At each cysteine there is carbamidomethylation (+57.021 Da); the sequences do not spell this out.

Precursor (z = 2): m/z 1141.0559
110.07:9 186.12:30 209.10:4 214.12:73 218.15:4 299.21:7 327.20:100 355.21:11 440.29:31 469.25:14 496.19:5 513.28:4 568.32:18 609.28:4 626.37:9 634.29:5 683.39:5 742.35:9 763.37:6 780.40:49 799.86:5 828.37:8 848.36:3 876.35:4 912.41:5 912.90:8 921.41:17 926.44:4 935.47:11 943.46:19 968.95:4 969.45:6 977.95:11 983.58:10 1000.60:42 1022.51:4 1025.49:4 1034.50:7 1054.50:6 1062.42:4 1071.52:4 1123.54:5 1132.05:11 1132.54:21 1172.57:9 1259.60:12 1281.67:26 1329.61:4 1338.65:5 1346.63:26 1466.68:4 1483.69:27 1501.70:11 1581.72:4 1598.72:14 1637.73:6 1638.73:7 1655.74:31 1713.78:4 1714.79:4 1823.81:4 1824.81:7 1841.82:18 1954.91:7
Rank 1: NVIIWGN(deam)HSSTQYPDVNHAK
P(correct): 0.99
Other contenders: none in contention
PTMs: deamidation on N7; Calculated mass: 2280.0923 Da; Precursor error: +2.1 ppm; Explained intensity: 86%; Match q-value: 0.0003; Protein: Malate dehydrogenase, cytoplasmic (MDH1, P40925); Residues: 180-199; Order not shown by the fragments: N1-V2, P14-D15, A19-K20
Peaks accounted for:
218.15: y2 +AK
355.21: y3 +H
469.25: y4 +N
568.32: y5 +V
780.40: y7 +PD
943.46: y8 +Y
1071.52: y9 +Q
1172.57: y10 +T
1259.60: y11 +S
1346.63: y12 +S
1483.69: y13 +H
742.35: y13++
1598.72: y14 +N(deam)
799.86: y14++
1655.74: y15 +G
828.37: y15++
1841.82: y16 +W
921.41: y16++
1954.91: y17 +I
977.95: y17++
1034.50: y18++ +I
214.12: b2 +NV
327.20: b3 +I
440.29: b4 +I
626.37: b5 +W
935.47: b8 +GN(deam)H
1022.51: b9 +S
1338.65: b12 +STQ
1501.70: b13 +Y
1713.78: b15 +PD
763.37: y7-NH3
926.44: y8-NH3
1054.50: y9-NH3
1329.61: y12-NH3
1637.73: y15-H2O
1823.81: y16-H2O
912.41: y16-H2O++
912.90: y16-NH3++
968.95: y17-H2O++
969.45: y17-NH3++
1025.49: y18-H2O++
186.12: a2
299.21: a3
1132.05: parent-H2O++
1132.54: parent-NH3++
209.10: HA internal
496.19: WGN(deam)H internal
634.29: PDVNHA internal
110.07: imm(H)
1638.73: y15-H2O isotope
1714.79: b15 isotope
1824.81: y16-H2O isotope

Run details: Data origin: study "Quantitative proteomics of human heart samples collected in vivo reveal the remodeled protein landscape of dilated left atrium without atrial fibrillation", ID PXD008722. The biological material was derived from Homo sapiens. Protease: trypsin. Instrument = Q Exactive; fragmentation = HCD.